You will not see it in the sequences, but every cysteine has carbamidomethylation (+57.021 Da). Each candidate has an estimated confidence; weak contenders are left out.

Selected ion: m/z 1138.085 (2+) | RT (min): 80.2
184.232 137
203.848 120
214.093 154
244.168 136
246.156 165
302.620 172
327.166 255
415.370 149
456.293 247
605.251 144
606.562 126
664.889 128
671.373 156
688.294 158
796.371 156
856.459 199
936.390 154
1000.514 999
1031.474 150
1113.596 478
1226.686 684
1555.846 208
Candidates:
- [Acetyl]-STPTQYDTIIIGSGQGGTPLAR, strong, 90%
Modified residues: acetylation on the N-terminus; Molecular formula: C98H159N27O35; Bond coverage: 9 of 21; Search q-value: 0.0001; Species: Aspergillus brasiliensis
Assigned peaks:
- y11, 1000.514
- y13, 1226.686
- y12, 1113.596
- int. PTQ, 327.166
- y4, 456.293
- y16, 1555.846
- y9, 856.459
- y2, 246.156
- y7, 671.373
- b8, 936.390
- b9-H2O, 1031.474
- int. PTQYD, 605.251

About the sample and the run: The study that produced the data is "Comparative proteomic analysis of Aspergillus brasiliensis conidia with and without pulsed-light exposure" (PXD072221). Origin (species): Aspergillus brasiliensis CBS 101740. The sample: strain: CBS 101740; material: conidia; treatment: pulsed light; dose: 1.24 J/cm2. Proteins were proteolysed with trypsin. For these measurements the instrument was Q Exactive HF.